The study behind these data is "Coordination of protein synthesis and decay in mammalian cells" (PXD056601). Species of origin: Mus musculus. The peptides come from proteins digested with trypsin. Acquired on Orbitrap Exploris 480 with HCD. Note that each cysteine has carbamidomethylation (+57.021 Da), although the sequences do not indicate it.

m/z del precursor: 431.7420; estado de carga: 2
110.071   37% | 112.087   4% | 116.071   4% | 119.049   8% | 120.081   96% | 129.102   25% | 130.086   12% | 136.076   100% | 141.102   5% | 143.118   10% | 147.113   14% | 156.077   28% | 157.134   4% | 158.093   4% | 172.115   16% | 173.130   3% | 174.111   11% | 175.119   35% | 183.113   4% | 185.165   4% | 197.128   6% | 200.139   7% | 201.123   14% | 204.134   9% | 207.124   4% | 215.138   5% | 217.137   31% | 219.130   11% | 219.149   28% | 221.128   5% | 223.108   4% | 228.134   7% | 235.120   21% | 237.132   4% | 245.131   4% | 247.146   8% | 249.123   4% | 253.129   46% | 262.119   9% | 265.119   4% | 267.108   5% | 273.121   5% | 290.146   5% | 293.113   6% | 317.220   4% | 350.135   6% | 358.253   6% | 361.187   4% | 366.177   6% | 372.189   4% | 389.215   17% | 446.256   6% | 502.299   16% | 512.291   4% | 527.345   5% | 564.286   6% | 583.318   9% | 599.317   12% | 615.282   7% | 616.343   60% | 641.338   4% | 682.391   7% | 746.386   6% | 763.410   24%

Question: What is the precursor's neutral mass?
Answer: Multiplying (m/z − 1.00728) by 2 gives a neutral mass of 861.469 Da.

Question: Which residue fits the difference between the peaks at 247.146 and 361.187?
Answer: With a residue mass of 114.043, asparagine (N) matches the gap of 114.041.

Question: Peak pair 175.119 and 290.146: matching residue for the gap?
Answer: Delta = 115.027; match: aspartate (D) (residue mass 115.027).

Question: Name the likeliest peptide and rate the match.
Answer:
  VFNIVDR (confident, 99%)

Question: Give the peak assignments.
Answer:
immonium F	120.081
y5	616.343
y1	175.119
a2	219.149
y6	763.410
y3	389.215
y4	502.299
y5-NH3	599.317
b2	247.146
y6-NH3	746.386
y2	290.146
y2-NH3	273.121
y1-NH3	158.093
y3-NH3	372.189
b3	361.187
immonium R-NH3	112.087

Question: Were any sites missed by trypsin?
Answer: No site was missed.

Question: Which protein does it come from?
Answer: E3 ubiquitin-protein ligase listerin (Ltn1, Q6A009), residues 1591 to 1597.

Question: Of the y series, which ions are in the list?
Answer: y1, y2, y3, y4, y5 and y6.